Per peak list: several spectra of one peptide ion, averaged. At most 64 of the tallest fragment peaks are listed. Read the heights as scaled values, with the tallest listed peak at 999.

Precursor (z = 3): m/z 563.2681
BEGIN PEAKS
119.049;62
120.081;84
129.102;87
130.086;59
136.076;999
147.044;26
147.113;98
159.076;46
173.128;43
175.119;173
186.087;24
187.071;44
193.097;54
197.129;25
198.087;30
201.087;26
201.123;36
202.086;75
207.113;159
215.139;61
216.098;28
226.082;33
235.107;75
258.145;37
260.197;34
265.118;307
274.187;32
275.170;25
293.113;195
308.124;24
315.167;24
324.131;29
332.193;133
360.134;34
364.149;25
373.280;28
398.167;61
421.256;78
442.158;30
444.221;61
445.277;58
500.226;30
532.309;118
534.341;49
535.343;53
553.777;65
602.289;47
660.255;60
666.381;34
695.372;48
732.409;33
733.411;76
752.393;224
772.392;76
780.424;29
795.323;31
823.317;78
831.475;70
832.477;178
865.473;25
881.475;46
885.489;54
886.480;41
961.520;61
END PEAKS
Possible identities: {"GSFHAC[Carbamidomethyl]YLGYSIGQK": 0.99}
Calculated mass: 1686.7824 Da
Explained intensity: 51%
Protein match: [Ribosomal protein uS5]-alanine N-acetyltransferase (rimJ, P0A948)
Protein positions: 100-114
Taxon: Escherichia coli
Order taken from the database: G1-A5
Ion assignments: 120.081 = F immonium, 129.102 = y1-H2O, 130.086 = y1-NH3, 136.076 = Y immonium, 147.113 = y1, 173.128 = internal SI-CO, 186.087 = internal GQ, 201.123 = internal SI, 207.113 = internal SF-CO, 235.107 = internal SF, 258.145 = y2-NH3, 275.170 = y2, 308.124 = internal GYS, 315.167 = y3-NH3, 332.193 = y3, 445.277 = y4, 500.226 = b5, 532.309 = y5, 660.255 = b6, 695.372 = y6, 752.393 = y7, 795.323 = a7, 823.317 = b7, 865.473 = y8

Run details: Origin (species): Escherichia coli. Dissociation method: HCD.